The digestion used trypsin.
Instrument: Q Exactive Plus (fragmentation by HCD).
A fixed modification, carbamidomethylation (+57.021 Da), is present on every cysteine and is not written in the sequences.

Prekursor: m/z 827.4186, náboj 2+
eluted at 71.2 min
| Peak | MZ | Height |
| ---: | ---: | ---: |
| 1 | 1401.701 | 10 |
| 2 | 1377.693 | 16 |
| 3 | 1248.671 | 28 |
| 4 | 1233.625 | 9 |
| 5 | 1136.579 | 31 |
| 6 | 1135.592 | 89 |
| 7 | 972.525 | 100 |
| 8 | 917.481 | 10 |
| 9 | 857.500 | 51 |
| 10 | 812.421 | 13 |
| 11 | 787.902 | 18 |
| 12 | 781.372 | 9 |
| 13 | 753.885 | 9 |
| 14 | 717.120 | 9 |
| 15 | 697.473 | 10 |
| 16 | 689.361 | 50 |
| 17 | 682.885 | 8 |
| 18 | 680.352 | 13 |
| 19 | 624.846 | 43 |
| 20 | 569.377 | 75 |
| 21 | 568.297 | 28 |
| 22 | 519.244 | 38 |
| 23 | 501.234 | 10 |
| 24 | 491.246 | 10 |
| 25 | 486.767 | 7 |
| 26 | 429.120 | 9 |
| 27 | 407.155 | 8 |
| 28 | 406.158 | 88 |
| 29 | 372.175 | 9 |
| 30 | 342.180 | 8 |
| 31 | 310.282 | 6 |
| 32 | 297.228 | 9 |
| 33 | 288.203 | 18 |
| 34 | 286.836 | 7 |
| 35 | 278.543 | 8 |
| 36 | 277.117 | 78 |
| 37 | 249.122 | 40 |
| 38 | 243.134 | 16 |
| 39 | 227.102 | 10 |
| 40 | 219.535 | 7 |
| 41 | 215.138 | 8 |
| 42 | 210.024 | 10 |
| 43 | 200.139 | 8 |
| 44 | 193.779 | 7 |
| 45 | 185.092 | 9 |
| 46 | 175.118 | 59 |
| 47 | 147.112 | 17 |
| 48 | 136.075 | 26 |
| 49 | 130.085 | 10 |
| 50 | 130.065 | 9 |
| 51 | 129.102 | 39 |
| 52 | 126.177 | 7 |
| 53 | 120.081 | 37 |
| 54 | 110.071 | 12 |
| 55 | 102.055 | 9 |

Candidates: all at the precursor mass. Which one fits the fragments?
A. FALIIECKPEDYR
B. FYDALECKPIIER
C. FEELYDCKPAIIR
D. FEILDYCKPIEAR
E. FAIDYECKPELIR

Pick C, FEELYDCKPAIIR. b and y ions with a match: 2 for A, 2 for B, 17 for C, 6 for D and 3 for E.

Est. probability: 99%
What each peak is: 175.118 y1+, 288.203 y2+, 569.377 y5+, 697.473 y6+, 857.500 y7+, 972.525 y8+, 486.767 y8++, 1135.592 y9+, 568.297 y9++, 1248.671 y10+, 624.846 y10++, 1377.693 y11+, 689.361 y11++, 753.885 y12++, 277.117 b2+, 406.158 b3+, 519.244 b4+, 680.352 y11-H2O++, 501.234 b4-H2O+, 249.122 a2+, 491.246 a4+, 215.138 internal EL-CO, 243.134 internal EL, 372.175 internal EEL, 102.055 immonium E, 120.081 immonium F, 136.075 immonium Y